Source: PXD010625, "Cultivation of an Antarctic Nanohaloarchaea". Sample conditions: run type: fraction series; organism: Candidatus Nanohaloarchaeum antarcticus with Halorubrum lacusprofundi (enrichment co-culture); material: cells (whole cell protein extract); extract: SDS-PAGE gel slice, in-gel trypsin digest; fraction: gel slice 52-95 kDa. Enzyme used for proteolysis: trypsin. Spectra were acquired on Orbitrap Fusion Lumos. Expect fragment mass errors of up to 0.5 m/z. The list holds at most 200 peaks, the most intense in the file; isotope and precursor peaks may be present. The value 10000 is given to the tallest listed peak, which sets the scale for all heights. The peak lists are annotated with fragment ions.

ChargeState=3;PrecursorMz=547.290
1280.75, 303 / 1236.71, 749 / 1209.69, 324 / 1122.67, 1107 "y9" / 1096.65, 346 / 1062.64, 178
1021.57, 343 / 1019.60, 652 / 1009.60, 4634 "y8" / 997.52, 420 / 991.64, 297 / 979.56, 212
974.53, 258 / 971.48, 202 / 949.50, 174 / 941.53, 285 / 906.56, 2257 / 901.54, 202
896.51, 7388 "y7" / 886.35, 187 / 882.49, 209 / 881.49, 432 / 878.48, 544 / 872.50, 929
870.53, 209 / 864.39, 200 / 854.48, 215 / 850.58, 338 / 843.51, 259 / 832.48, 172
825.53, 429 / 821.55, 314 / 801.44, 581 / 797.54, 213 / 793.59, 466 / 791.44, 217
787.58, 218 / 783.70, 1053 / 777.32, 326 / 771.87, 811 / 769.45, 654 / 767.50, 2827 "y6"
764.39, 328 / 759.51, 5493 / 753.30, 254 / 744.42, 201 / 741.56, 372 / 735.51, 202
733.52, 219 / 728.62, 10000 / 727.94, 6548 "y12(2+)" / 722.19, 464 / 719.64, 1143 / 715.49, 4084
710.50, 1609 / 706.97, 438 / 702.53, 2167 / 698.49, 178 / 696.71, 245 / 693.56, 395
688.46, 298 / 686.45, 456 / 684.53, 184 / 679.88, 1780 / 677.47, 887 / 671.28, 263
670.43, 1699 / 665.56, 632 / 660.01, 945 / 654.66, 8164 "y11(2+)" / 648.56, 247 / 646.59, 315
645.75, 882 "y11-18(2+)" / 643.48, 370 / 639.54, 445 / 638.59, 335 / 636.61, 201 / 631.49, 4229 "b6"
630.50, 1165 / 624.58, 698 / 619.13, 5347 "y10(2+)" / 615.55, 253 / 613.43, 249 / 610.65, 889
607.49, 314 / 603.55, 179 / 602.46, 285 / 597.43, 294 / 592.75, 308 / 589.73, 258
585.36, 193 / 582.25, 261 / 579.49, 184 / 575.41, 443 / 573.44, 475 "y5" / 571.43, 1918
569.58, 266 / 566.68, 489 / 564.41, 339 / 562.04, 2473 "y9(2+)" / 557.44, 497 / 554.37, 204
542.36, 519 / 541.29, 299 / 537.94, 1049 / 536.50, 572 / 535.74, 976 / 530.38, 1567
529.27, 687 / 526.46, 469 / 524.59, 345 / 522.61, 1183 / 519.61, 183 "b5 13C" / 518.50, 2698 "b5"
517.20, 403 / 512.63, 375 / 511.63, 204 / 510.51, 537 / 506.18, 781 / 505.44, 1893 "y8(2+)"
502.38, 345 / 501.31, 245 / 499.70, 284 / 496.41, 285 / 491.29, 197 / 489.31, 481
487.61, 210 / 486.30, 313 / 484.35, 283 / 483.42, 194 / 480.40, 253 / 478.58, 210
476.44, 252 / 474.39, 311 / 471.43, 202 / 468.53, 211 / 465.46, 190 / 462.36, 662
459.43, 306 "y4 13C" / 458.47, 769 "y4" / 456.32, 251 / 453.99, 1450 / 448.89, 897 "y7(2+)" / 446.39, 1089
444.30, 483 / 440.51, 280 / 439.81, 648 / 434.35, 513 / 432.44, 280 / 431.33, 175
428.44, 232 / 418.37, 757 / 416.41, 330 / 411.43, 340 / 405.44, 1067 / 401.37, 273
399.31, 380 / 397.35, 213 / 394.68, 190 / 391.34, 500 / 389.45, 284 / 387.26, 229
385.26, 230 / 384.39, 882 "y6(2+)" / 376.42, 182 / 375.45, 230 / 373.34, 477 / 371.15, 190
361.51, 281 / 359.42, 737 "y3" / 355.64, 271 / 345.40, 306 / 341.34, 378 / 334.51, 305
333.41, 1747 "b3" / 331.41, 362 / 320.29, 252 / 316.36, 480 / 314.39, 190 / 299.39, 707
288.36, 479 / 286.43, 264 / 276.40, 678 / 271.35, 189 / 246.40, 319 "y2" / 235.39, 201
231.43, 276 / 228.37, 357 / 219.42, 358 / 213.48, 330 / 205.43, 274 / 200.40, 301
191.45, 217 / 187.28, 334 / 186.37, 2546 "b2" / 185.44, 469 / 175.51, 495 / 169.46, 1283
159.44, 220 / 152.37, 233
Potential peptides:
* GQFANLIEH[+57.0215]DVLAR | 50%
* GQFANLIEHD[+57.0215]VLAR | 20%
* GQFANLIE[+57.0215]HDVLAR | 5%
* something unlisted | 25%
Positional isomers that this scan does not fully resolve.
Precursor neutral mass: 1638.848 Da